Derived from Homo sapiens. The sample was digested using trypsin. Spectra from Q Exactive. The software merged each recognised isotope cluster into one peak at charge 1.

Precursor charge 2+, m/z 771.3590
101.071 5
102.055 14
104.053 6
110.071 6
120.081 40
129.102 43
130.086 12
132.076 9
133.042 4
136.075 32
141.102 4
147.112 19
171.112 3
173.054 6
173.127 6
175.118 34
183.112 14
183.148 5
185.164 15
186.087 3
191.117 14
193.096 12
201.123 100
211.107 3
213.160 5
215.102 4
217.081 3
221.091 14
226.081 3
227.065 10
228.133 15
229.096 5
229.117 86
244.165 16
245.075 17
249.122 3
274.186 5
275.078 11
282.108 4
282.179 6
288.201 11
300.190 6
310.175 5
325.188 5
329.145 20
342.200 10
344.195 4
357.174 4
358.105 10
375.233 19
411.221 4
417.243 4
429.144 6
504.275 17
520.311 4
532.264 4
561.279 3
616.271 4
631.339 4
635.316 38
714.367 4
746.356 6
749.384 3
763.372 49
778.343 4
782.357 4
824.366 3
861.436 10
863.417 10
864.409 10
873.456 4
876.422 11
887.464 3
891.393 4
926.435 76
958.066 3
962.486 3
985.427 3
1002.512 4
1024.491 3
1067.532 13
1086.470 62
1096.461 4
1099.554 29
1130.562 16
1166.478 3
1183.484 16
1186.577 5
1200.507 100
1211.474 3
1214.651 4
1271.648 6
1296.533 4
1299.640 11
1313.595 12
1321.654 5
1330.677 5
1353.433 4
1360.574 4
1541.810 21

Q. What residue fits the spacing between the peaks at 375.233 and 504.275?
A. Delta = 129.042; match: glutamate (E) (residue mass 129.043).

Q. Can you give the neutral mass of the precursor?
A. 1540.703 Da, which is the difference m/z − 1.00728 multiplied by 2.

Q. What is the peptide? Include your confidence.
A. DLLNC(cam)YQMETVR, 99%

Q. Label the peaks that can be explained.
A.
| m/z | ion |
|---|---|
| 101.071 | Q immonium |
| 102.055 | E immonium |
| 104.053 | M immonium |
| 133.042 | C(cam) immonium |
| 136.075 | Y immonium |
| 175.118 | y1 |
| 201.123 | a2 |
| 211.107 | b2-H2O |
| 228.133 | LN internal |
| 229.117 | b2 |
| 274.186 | y2 |
| 275.078 | NC(cam) internal |
| 342.200 | b3 |
| 375.233 | y3 |
| 504.275 | y4 |
| 616.271 | b5 |
| 635.316 | y5 |
| 763.372 | y6 |
| 926.435 | y7 |
| 1086.470 | y8 |
| 1183.484 | y9-NH3 |
| 1200.507 | y9 |
| 1313.595 | y10 |

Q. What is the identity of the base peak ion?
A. At m/z 201.123 the ion is a2, which denotes the first 2 residues (DL), charge 1+, minus CO.